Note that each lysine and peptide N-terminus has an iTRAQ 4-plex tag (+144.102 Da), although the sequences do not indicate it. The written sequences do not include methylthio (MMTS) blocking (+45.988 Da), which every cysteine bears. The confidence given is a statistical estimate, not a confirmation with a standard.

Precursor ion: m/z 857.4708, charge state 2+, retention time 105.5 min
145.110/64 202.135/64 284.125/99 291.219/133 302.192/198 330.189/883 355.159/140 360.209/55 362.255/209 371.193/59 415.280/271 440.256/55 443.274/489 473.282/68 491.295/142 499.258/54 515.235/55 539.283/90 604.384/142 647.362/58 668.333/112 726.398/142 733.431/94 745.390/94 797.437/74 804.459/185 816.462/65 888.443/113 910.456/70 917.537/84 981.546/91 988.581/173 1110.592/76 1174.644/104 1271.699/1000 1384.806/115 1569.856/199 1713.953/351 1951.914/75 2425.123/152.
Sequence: GQIPADALAEIEAK
Estimated probability: 99%
Modifications: only the fixed ones; Calculated monoisotopic mass: 1712.9552 Da; Backbone bonds with an ion: 12 of 13; Measured neutral mass: 1712.927 Da; Order not fixed by the main ion series: A5-D6
Ions assigned:
145.110/64(whole tag) 202.135/64(b1) 284.125/99(int(PAD)) 291.219/133(y1) 302.192/198(a2) 330.189/883(b2) 355.159/140(unassigned) 360.209/55(unassigned) 362.255/209(y2) 371.193/59(int(ADAL)) 415.280/271(a3) 440.256/55(unassigned) 443.274/489(b3) 473.282/68(y3-H2O) 491.295/142(y3) 499.258/54(unassigned) 515.235/55(unassigned) 539.283/90(int(PADALA)) 604.384/142(y4) 647.362/58(unassigned) 668.333/112(unassigned) 726.398/142(b6) 733.431/94(y5) 745.390/94(unassigned) 797.437/74(b7) 804.459/185(y6) 816.462/65(unassigned) 888.443/113(unassigned) 910.456/70(unassigned) 917.537/84(y7) 981.546/91(b9) 988.581/173(y8) 1110.592/76(b10) 1174.644/104(y10) 1271.699/1000(y11) 1384.806/115(y12) 1569.856/199(unassigned) 1713.953/351(unassigned) 1951.914/75(unassigned) 2425.123/152(unassigned).

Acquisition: Organism of origin: Acidithiobacillus ferrooxidans ATCC 53993. The sample: strain: ATCC 53993; material: cells; itraq mix: control (114), adapted to 100 mM CdSO4 (115), 60 min shock in 75 mM CdSO4 (116). Protein digestion was performed with trypsin. Instrument for these spectra: TripleTOF 5600.